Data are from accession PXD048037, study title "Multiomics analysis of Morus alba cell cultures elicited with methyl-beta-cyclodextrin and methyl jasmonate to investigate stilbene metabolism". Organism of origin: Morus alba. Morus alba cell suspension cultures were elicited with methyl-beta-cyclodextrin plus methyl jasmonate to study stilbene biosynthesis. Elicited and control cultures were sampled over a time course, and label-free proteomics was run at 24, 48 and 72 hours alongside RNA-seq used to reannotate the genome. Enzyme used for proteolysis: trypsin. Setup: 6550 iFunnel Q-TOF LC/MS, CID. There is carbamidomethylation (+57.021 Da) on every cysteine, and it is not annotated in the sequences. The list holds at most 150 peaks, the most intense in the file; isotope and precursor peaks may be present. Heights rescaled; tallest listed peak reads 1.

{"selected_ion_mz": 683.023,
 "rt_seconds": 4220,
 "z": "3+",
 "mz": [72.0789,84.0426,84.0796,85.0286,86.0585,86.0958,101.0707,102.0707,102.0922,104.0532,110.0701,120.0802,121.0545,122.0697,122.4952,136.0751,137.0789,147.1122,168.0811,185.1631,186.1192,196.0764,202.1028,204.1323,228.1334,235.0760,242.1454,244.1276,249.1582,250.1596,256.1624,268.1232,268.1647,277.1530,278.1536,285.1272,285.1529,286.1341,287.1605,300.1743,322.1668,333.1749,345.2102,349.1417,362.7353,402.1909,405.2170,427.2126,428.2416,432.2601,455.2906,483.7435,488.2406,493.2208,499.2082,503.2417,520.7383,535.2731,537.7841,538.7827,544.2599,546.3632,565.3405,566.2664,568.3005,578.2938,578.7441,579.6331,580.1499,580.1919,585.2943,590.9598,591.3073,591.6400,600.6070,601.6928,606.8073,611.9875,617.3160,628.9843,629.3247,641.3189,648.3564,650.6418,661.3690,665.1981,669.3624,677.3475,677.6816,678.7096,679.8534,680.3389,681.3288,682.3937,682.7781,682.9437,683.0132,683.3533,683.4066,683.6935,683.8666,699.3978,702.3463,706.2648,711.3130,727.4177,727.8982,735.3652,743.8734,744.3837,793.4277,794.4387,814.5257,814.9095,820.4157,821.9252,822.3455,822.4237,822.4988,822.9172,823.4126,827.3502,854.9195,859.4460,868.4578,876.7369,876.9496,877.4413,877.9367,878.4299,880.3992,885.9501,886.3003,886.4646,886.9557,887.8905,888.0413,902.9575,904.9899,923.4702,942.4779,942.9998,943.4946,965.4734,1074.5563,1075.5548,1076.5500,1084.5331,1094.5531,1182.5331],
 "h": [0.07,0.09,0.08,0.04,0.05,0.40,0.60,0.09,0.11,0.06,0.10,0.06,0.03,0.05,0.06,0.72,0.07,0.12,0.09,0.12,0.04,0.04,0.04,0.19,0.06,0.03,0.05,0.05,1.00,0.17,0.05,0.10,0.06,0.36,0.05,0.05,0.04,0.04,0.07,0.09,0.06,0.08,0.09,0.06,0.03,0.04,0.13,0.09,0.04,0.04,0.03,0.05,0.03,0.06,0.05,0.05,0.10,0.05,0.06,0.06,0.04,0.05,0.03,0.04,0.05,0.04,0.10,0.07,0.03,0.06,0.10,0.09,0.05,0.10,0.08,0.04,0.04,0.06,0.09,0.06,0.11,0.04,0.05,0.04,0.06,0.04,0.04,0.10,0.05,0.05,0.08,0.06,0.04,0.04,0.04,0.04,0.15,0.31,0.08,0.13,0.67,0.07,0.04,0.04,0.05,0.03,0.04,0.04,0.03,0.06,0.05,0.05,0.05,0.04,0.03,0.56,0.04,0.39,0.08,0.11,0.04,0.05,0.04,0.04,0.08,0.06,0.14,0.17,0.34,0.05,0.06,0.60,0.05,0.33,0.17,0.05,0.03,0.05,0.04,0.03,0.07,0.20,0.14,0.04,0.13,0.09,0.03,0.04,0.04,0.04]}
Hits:
1) YLQGVQFHPESIITTEGK (99%)
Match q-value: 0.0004 | Source protein: anthranilate synthase (L484_019289, W9RRJ0)
Annotated peaks: 147.1122 y1 +K, 204.1323 y2 +G, 333.1749 y3 +E, 535.2731 y5 +TT, 648.3564 y6 +I, 1074.5563 y10, 537.7841 y10++, 679.8534 y12++ +FH, 743.8734 y13++ +Q, 793.4277 y14++ +V, 821.9252 y15++ +G, 885.9501 y16++ +Q, 942.4779 y17++ +L, 277.1530 b2 +YL, 405.2170 b3 +Q, 735.3652 y13-NH3++, 876.9496 y16-H2O++, 877.4413 y16-NH3++, 1182.5331 b10-NH3, 249.1582 a2, 677.3475 precursor-NH3+++, 683.0132 precursor+++, 228.1334 internal-VQ, 285.1529 internal-QGV, 72.0789 imm(V), 84.0426 imm(E-H2O), 84.0796 imm(K-NH3), 86.0958 imm(L/I), 101.0707 imm(Q), 110.0701 imm(H), 120.0802 imm(F), 136.0751 imm(Y), 137.0789 imm(Y) isotope, 250.1596 a2 isotope, 278.1536 b2 isotope, 677.6816 precursor-NH3+++ isotope, 683.3533 precursor+++ isotope, 683.6935 precursor+++ 2nd isotope, 822.4237 y15++ isotope, 877.9367 y16-NH3++ isotope, 1075.5548 y10 isotope, 1076.5500 y10 2nd isotope